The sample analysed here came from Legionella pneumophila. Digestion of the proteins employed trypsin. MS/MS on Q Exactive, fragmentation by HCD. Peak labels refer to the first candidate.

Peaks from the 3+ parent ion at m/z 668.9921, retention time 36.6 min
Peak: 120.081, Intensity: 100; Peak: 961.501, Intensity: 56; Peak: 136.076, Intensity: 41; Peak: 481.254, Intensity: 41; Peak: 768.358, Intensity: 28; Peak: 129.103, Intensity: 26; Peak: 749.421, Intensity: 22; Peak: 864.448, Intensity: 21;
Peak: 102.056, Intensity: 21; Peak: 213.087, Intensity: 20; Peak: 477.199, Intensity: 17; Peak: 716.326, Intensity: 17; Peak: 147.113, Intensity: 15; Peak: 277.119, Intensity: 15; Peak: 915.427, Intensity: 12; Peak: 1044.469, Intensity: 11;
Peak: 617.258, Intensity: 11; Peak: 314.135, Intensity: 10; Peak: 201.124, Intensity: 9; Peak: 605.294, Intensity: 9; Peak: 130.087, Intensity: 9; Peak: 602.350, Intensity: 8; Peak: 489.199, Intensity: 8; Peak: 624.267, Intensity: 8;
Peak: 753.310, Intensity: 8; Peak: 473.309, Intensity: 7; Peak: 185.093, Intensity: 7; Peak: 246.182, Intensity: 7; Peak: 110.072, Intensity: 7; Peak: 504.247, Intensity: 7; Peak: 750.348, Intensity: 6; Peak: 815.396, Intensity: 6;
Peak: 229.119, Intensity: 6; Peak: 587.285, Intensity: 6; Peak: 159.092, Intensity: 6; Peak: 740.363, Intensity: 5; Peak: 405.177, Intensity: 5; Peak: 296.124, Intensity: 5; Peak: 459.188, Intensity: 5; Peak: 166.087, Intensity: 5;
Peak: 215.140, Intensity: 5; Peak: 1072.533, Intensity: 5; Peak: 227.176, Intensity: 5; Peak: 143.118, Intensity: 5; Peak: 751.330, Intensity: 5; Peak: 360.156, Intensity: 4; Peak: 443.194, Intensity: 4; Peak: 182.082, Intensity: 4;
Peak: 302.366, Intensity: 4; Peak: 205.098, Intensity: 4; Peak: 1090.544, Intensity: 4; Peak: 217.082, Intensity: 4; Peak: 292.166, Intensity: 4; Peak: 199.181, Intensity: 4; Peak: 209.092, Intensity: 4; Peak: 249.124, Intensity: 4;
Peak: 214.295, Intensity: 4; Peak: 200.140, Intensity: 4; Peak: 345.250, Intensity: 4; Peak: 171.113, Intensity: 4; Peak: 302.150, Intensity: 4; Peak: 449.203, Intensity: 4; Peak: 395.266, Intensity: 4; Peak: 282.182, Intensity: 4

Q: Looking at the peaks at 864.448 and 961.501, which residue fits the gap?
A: A gap of 97.053 fits proline (P), residue mass 97.053.

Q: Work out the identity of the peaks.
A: y1 +K (147.113) | y2 +V (246.182) | y3 +V (345.250) | y4 +Q (473.309) | y5 +E (602.350) | y6 +F (749.421) | y7 +D (864.448) | y8 +P (961.501) | y8++ (481.254) | y9 +E (1090.544) | b2 +KY (292.166) | b4 +PD (504.247) | b5 +T (605.294) | b6 +Y (768.358) | b7 +F (915.427) | b8 +E (1044.469) | y1-H2O (129.103) | y1-NH3 (130.087) | y9-H2O (1072.533) | b5-H2O (587.285) | b6-H2O (750.348) | b6-NH3 (751.330) | a6 (740.363) | internal-PD-CO (185.093) | internal-PD (213.087) | internal-DT (217.082) | internal-FE-CO (249.124) | internal-FE (277.119) | internal-PDT-H2O (296.124) | internal-PDT (314.135) | internal-PDF (360.156) | internal-FEQ (405.177) | internal-YPDT (477.199) | internal-FEPD (489.199) | internal-PDFEQ (617.258) | internal-PDTYF (624.267) | internal-PDFEQV (716.326) | internal-PDTYFE (753.310) | imm. E (102.056) | imm. F (120.081) | imm. Y (136.076)

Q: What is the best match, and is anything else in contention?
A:
1. KYPDTYFEPDFEQVVK - firm